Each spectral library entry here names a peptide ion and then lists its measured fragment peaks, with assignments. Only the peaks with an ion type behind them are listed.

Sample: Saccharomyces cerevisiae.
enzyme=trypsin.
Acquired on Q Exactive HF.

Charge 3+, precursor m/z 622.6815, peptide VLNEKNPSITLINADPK
(129.102,43%) (y1-18)
(130.086,15%) (y1-17)
(147.113,25%) (y1)
(167.081,5%) (internal PS-18)
(173.128,5%) (internal SI-28)
(185.091,5%) (internal PS)
(185.164,52%) (a2)
(186.087,7%) (internal NA)
(187.143,27%) (internal IT-28)
(197.128,5%) (internal IT-18)
(201.123,7%) (internal SI)
(213.159,25%) (b2)
(215.138,18%) (internal IT)
(226.154,14%) (y2-18)
(228.134,11%) (internal LN)
(244.093,8%) (internal NE)
(244.165,100%) (y2)
(301.113,6%) (internal NAD)
(327.202,5%) (b3)
(372.187,6%) (internal NEK)
(414.198,10%) (internal INAD)
(456.246,4%) (b4)
(486.227,11%) (internal NEKN)
(544.271,18%) (y5)
(657.356,27%) (y6)
(680.372,5%) (b6-18)
(681.363,5%) (b6-17)
(698.382,17%) (b6)
(770.444,10%) (y7)
(864.452,9%) (b8-18)
(871.487,20%) (y8)
(882.468,7%) (b8)
(984.579,5%) (y9)
(1168.658,7%) (y11)
Reliability: very high